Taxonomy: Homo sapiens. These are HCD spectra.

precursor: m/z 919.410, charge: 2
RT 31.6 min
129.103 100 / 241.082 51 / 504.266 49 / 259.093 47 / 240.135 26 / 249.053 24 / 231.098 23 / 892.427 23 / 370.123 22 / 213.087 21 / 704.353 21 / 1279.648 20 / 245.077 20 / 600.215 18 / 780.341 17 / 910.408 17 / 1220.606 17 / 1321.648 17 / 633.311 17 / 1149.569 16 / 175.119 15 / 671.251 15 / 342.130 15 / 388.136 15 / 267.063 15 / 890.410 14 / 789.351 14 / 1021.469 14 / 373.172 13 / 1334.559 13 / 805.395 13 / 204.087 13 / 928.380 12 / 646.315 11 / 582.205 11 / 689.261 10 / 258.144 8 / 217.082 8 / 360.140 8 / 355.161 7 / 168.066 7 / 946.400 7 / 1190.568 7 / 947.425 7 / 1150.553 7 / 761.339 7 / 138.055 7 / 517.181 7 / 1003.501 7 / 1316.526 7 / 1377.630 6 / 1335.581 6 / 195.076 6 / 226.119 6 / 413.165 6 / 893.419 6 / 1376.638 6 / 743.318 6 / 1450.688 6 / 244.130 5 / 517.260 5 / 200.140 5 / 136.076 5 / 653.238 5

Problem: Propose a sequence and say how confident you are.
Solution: EEEETAKESTAEKDEL, probability 0.99

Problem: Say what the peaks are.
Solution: 504.27 [y4]; 633.31 [y5]; 704.35 [y6]; 805.40 [y7]; 892.43 [y8]; 1021.47 [y9]; 1149.57 [y10]; 1220.61 [y11]; 1321.65 [y12]; 1450.69 [y13]; 259.09 [b2]; 388.14 [b3]; 517.18 [b4]; 689.26 [b6]; 946.40 [b8]; 1334.56 [b12]; 789.35 [b14++]; 241.08 [b2-H2O]; 370.12 [b3-H2O]; 600.22 [b5-H2O]; 671.25 [b6-H2O]; 928.38 [b8-H2O]; 780.34 [b14-H2O++]; 231.10 [a2]; 360.14 [a3]; 910.41 [precursor-H2O++]; 200.14 [AK internal]; 217.08 [ES internal]; 240.14 [KE-H2O internal]; 244.13 [KD internal]; 245.08 [DE internal]; 258.14 [KE internal]; 355.16 [EKD-H2O internal]; 373.17 [EKD internal]

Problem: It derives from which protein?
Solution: Endoplasmin (HSP90B1, P14625), residues 788 to 803.